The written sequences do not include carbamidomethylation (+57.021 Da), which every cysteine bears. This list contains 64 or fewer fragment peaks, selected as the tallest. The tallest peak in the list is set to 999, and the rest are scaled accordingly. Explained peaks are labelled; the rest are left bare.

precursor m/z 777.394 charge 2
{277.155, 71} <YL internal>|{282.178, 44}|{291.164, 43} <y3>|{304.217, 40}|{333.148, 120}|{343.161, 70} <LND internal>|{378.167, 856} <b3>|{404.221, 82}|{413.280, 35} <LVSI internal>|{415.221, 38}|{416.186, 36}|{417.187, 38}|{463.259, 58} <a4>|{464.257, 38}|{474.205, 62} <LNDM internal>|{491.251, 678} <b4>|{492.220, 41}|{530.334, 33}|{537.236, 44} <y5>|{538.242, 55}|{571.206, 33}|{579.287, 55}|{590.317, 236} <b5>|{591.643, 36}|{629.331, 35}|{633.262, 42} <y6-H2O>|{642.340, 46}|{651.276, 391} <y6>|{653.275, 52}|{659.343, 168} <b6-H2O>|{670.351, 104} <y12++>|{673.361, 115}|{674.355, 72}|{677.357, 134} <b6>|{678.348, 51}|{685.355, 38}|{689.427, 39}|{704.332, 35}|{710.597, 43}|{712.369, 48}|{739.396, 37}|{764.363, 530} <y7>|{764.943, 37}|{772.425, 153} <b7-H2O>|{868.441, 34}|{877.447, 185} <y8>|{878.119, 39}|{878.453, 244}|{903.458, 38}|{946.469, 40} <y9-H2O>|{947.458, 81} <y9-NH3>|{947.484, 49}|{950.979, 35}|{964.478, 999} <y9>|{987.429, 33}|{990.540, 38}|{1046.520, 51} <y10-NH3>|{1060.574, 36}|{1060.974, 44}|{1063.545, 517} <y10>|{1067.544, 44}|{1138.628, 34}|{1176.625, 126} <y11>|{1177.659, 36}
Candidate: DVYLVSILNDMSGK (weak, 50%); else DVYLVSLLNDMSGK (weak, 50%)
The sequence fits with Ile and with Leu.
Observed mass: 1552.773 Da

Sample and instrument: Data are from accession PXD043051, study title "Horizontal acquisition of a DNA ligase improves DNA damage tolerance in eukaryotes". Source organism: Adineta vaga. Recorded for this sample: material: whole animal soluble protein extract. The proteins underwent trypsin digestion. Instrument | timsTOF Pro.